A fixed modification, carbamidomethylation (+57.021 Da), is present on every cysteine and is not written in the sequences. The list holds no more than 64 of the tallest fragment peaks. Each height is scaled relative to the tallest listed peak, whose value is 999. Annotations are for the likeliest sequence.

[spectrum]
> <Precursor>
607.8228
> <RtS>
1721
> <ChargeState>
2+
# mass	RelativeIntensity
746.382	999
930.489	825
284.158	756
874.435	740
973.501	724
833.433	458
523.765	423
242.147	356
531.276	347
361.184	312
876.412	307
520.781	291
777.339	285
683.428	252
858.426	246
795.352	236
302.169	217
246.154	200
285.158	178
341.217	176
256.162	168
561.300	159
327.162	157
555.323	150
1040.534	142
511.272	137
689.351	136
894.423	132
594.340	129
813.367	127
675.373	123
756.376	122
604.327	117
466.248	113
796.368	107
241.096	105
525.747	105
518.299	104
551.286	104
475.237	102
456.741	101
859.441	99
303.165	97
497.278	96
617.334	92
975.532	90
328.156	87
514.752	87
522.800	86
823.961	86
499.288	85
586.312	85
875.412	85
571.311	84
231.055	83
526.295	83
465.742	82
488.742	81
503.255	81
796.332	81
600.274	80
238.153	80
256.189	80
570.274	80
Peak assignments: 246.154 [y2 +AR]; 361.184 [y3 +D]; 561.300 [y5 +SI]; 689.351 [y6 +Q]; 746.382 [y7 +G]; 874.435 [y8 +Q]; 973.501 [y9 +V]; 551.286 [y10(2+) +Q]; 242.147 [b2 +LQ]; 341.217 [b3 +V]; 526.295 [b5 +QG]; 1040.534 [b10]; 285.158 [internal VQG]
Hits:
  LQVQGQSIDAR: 0.99
Modifications: none; Elemental formula: C50H87N17O18; Monoisotopic mass: 1213.6415 Da; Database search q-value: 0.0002; Order not fixed by the main ion series: S7-I8

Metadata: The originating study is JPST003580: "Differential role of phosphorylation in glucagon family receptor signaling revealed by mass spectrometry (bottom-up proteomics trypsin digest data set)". Origin (species): Homo sapiens. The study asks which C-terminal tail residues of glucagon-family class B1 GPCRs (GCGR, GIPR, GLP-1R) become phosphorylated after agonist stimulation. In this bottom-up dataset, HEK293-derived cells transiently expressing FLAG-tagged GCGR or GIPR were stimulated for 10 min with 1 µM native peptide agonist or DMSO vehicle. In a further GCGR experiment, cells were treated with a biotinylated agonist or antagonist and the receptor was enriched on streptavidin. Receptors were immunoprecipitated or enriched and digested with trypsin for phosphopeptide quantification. Experimental condition: strain: FreeStyle 293-F; material: cells; treatment: biotinylated GCGR agonist; dose: 1 µM; time: 10 min. Protease: trypsin.